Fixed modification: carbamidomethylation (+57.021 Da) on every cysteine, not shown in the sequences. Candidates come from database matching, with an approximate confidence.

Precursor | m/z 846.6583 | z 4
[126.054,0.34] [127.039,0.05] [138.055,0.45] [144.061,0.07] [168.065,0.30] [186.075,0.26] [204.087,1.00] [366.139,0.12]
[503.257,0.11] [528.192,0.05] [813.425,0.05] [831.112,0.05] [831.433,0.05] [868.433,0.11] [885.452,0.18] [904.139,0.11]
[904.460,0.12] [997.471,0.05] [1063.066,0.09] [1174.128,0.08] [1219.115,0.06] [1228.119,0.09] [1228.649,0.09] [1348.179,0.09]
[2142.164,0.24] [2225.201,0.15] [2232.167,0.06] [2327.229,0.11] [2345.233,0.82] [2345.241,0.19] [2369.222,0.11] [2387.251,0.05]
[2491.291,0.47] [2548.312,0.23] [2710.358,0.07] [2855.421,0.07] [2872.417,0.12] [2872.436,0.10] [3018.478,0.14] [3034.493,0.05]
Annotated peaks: none made
Match: no reliable match

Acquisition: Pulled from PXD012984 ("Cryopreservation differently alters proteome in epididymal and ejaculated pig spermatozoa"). This one is from Sus scrofa domesticus. Sperm pellets extracted in urea/thiourea/CHAPS buffer, cleaned by 1D SDS-PAGE, in-gel trypsin digestion; nanoLC C18 180 min gradient on TripleTOF 5600, data-dependent acquisition for the spectral library and SWATH for quantification. Sample details: material: spermatozoa. The sample was digested using trypsin. MS instrument: TripleTOF 5600.